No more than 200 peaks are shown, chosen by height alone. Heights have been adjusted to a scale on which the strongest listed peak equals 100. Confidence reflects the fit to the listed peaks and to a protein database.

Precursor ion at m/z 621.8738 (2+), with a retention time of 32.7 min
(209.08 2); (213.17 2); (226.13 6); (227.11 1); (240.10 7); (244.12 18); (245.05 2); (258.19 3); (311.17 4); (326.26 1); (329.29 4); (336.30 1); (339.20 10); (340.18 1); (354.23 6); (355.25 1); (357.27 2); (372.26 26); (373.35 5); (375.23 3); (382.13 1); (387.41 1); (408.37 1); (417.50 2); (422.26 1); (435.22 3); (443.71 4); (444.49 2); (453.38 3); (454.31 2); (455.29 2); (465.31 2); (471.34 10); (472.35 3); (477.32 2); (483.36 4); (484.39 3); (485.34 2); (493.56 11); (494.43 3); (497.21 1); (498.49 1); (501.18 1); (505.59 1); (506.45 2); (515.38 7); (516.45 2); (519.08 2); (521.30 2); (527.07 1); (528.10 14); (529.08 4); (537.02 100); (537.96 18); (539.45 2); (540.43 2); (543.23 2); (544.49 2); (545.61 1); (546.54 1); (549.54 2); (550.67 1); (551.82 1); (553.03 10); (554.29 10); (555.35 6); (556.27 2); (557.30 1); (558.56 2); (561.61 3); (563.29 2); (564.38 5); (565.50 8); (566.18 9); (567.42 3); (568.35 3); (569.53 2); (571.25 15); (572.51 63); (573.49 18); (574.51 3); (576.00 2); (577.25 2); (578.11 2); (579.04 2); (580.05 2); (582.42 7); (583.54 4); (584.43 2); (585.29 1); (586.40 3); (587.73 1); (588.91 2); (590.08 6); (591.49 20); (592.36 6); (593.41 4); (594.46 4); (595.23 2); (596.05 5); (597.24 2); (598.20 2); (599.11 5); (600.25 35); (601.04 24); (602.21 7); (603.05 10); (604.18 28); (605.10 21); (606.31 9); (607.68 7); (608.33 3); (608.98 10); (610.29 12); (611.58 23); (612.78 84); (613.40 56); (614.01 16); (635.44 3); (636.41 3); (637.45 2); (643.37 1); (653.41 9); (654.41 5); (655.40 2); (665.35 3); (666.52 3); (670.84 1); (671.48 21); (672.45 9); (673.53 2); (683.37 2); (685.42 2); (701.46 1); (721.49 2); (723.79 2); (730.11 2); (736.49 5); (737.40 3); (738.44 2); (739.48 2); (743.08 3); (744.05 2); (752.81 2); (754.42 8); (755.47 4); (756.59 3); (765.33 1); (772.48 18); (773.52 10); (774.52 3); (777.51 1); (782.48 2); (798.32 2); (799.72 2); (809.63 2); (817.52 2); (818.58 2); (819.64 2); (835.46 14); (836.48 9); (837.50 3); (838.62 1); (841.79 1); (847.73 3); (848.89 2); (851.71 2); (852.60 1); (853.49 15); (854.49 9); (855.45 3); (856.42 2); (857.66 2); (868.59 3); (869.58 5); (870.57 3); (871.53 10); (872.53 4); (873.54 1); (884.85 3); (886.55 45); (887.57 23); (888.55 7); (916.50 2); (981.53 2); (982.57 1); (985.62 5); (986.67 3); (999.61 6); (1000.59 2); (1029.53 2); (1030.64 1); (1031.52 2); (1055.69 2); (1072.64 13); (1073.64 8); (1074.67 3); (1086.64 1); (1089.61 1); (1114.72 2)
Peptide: VASVNTVTVKPK
P(correct): 0.99
Next best: none close
Theoretical neutral mass: 1241.7343 Da
Bonds covered: 6 of 11
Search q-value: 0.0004
Protein match: Large ribosomal subunit protein uL23 (rplW, R4Z804)
Protein positions: 51-62
Species: Streptococcus agalactiae
Fragment assignments:
| m/z | ion |
|---|---|
| 537.02 | y10++ |
| 612.78 | precursor-H2O++ |
| 572.51 | y5 or y11++ |
| 886.55 | y8 |
| 372.26 | y3 |
| 887.57 | y8 iso1 |
| 671.48 | y6 |
| 772.48 | y7 or b8 |
| 244.12 | y2 |
| 853.49 | b9-H2O |
| 1072.64 | y10 |
| 493.56 | y9++ |
| 554.29 | b6-H2O |
| 471.34 | y4 or b5 |
| 339.20 | b4-H2O |
| 871.53 | b9 |
| 672.45 | y6 iso1 |
| 653.41 | b7-H2O or y6-H2O |
| 1073.64 | y10 iso1 |
| 354.23 | y3-H2O |
| 226.13 | y2-H2O |
| 999.61 | b10 |
| 869.58 | y8-NH3 |
| 373.35 | y3 iso1 |
| 985.62 | y9 |
| 872.53 | b9 iso1 |
| 329.29 | a4 |
| 986.67 | y9 iso1 |
| 258.19 | b3 |
| 868.59 | y8-H2O |
| 870.57 | y8-NH3 iso1 |
| 1000.59 | b10 iso1 |
| 357.27 | b4 |

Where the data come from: The study's record names Streptococcus agalactiae FSL S3-026 and Streptococcus dysgalactiae subsp. equisimilis SK1249. The study examines how the multidomain architecture of the Streptococcus dysgalactiae phage endolysin PlySK1249 (amidase, LysM binding and CHAP endopeptidase domains) contributes to lysis and how host cell wall proteases cleave it. LC-MS/MS was used for three purposes: peptidoglycan digests from the full enzyme and truncated constructs, gel bands of proteolysed endolysin, and size-exclusion fractions of a cell wall protein extract, to identify the proteases. The enzyme used for digestion was trypsin. Fragment tolerance: 0.5 m/z.